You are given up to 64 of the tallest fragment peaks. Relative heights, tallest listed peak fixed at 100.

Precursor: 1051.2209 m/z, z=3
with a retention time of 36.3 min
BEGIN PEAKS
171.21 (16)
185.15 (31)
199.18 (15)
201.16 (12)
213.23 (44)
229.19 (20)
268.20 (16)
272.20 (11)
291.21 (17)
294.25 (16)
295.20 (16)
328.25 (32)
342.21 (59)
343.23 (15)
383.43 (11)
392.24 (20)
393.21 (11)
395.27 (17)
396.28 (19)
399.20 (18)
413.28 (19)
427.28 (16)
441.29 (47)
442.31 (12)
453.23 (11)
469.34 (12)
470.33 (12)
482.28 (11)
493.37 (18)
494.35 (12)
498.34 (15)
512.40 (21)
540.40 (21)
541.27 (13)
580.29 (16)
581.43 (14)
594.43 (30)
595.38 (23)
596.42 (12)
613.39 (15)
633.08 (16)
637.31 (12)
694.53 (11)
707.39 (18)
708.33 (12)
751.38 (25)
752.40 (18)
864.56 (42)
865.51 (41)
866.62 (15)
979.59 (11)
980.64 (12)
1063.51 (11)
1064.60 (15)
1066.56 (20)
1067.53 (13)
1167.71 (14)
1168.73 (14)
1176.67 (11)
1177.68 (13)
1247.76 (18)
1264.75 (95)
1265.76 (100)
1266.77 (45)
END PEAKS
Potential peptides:
* IVEVVATPTNPPVTGQGNIPTSGNTLTTTGSK, 90%
Modified residues: none
Formula: C135H227N37O49
Monoisotopic mass: 3150.6408 Da
Precursor error: +0.0 ppm
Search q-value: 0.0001
From protein: SWI/SNF complex subunit SMARCC2 (LOC409501, A0A7M7M5L0)
Location: 359-390
Precursor neutral mass: 3150.641 Da
Stretches of unproven order: I1-V2, A6-N10, P11-I19, G23-T25, G30-K32
Fragment assignments: 291.21 = y3 | 392.24 = y4 | 493.37 = y5 | 594.43 = y6 | 707.39 = y7 | 979.59 = y10 | 1066.56 = y11 | 1167.71 = y12 | 1264.75 = y13 | 633.08 = y13(2+) | 1064.60 = y22(2+) | 213.23 = b2 | 342.21 = b3 | 441.29 = b4 | 540.40 = b5 | 694.53 = b7-H2O | 185.15 = a2 | 413.28 = a4 | 512.40 = a5 | 442.31 = b4 isotope | 1067.53 = y11 isotope

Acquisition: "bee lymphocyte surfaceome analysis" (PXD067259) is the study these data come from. Species of origin: Apis mellifera. The sample: material: hemocytes; extract: cell-surface tryptic shaving peptides. The protease used was trypsin. MS2 spectra: HCD, acquired on Orbitrap Exploris 240. Low-resolution MS/MS; allow 0.5 m/z on fragment masses.